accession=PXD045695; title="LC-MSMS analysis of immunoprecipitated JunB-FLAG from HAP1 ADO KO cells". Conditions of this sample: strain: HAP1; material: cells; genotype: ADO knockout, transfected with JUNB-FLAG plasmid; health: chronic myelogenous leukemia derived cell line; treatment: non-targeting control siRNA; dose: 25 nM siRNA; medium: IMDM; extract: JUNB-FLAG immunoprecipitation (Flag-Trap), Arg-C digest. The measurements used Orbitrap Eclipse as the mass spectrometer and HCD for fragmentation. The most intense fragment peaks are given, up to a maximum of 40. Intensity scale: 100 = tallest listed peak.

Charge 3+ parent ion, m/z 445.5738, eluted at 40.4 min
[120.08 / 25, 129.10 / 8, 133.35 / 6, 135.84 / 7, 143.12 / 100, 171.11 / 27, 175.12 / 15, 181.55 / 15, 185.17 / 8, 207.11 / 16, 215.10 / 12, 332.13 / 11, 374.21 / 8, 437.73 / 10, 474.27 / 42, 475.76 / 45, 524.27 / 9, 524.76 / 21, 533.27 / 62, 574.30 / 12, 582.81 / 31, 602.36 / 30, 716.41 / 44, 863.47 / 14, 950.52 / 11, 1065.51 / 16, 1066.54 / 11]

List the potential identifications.
* GLVDSFNKGLER (confident, 99%)

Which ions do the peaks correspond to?
| m/z | ion |
|---|---|
| 120.08 | immonium F |
| 143.12 | a2 |
| 171.11 | b2 |
| 175.12 | y1 |
| 215.10 | VD internal |
| 474.27 | y4 |
| 475.76 | y8++ |
| 524.27 | y9-H2O++ |
| 524.76 | y9-NH3++ |
| 533.27 | y9++ |
| 574.30 | y10-NH3++ |
| 582.81 | y10++ |
| 602.36 | y5 |
| 716.41 | y6 |
| 863.47 | y7 |
| 950.52 | y8 |

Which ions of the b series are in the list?
b2.

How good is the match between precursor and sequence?
A theoretical m/z of 445.5736 puts the error at +0.4 ppm.

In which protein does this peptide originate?
Protein disulfide isomerase CRELD1 (CRELD1, Q96HD1), residues 51 to 62.